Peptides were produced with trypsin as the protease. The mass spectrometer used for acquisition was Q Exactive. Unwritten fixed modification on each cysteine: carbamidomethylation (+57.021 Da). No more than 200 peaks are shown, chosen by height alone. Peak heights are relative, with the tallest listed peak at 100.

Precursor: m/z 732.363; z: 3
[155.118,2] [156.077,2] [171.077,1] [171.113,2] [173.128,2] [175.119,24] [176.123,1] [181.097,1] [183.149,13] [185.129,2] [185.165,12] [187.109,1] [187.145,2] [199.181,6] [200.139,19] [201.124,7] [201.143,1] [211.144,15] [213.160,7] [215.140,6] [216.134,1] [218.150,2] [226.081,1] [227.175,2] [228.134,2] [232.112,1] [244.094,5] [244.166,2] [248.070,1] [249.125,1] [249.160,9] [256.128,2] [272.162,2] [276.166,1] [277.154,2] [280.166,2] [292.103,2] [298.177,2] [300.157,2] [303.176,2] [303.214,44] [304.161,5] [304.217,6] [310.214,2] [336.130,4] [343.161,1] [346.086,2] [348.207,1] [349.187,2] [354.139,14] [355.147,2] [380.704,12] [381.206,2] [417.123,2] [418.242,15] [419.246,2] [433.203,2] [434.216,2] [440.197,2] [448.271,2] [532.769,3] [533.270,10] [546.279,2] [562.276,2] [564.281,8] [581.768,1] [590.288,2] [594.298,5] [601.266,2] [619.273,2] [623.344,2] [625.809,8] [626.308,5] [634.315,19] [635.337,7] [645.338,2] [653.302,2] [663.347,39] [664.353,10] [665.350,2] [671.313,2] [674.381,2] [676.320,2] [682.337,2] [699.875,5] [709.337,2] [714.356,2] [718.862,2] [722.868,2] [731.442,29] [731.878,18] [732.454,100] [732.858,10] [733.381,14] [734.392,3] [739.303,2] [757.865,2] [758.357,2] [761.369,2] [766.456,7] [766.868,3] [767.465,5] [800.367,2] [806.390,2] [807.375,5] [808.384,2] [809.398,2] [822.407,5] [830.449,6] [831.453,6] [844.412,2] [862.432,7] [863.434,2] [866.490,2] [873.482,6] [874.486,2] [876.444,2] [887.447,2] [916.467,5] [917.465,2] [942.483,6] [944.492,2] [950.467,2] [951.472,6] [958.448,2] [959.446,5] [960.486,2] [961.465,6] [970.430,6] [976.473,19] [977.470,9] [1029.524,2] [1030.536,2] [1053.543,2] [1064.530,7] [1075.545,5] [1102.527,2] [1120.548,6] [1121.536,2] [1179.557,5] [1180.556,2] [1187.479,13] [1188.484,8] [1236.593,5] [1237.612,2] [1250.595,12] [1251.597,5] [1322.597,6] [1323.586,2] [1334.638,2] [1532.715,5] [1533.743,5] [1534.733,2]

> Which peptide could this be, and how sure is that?
TDHPLVPISCVNEVTN[Deamidated]DKR 99%

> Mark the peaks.
303.214 is y2+; 663.347 is b6+; 175.119 is y1+; 634.315 is y5+; 976.473 is y8+; 418.242 is y3+; 211.144 is int(PL); 354.139 is b3+; 183.149 is int(PL-CO); 185.165 is int(LV-CO); 380.704 is b7++; 664.353 is b6+ isotope; 533.270 is y4+; 977.470 is y8+ isotope; 564.281 is b5+; 213.160 is int(LV); 201.124 is int(IS); 862.432 is y7+; 304.217 is y2+ isotope; 873.482 is b8+; 1322.597 is y11+; 1120.548 is b10+; 1075.545 is y9+; 959.446 is y8-NH3+; 244.094 is int(NE); 336.130 is b3-H2O+; 766.868 is y13++; 310.214 is int(PLV); 173.128 is int(IS-CO); 844.412 is y7-H2O+; 709.337 is y12-H2O++; 298.177 is int(PIS); 958.448 is y8-H2O+; 381.206 is b7++ isotope; 1102.527 is b10-H2O+; 874.486 is b8+ isotope; 653.302 is y11-NH3++; 280.166 is int(PIS-H2O); 863.434 is y7+ isotope; 645.338 is b6-H2O+; 419.246 is y3+ isotope; 665.350 is b6+ 2nd isotope; 758.357 is y13-NH3++; 757.865 is y13-H2O++; 248.070 is int(SC); 343.161 is int(VNE); 176.123 is y1+ isotope; 226.081 is int(NE-H2O)

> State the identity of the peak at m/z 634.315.
The identity of the m/z 634.315 peak is y5+: the last 5 residues (TNDKR), charge 1+.